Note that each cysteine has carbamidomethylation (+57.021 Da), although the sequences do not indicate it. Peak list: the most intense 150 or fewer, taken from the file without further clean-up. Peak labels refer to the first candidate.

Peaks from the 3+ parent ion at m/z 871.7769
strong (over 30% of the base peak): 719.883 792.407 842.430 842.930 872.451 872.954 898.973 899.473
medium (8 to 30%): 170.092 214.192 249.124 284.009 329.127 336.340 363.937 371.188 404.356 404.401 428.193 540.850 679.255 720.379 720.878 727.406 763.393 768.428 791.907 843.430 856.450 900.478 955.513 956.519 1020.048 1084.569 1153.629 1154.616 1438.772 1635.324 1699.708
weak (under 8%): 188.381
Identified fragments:
mz,ion
329.127,b_3-H2O
428.193,b_4-H2O
719.883,y_13^2+
720.379,y_13^2+ M+1
720.878,y_13^2+ M+2
727.406,y_6
763.393,y_14^2+
791.907,y_15^2+
792.407,y_15^2+ M+1
842.430,y_16^2+
842.930,y_16^2+ M+1
843.430,y_16^2+ M+2
856.450,y_7
898.973,y_17^2+
899.473,y_17^2+ M+1
955.513,y_8
956.519,y_8 M+1
1153.629,y_10
1438.772,y_13
Putative IDs:
#1 NMTVEQLLTGSPTSPTVEPEKPTR isolated at M+1	highly likely, 90%
Modifications: none
Molecular formula: C111H186N30O40S
Monoisotopic mass: 2611.3163 Da
Bond coverage: 9 of 23
Order taken from the database: N1-L7, P12-S14, P15-T16, P19-R24

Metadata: Organism(s): Homo sapiens. The protease used was trypsin. Ions fragmented via HCD.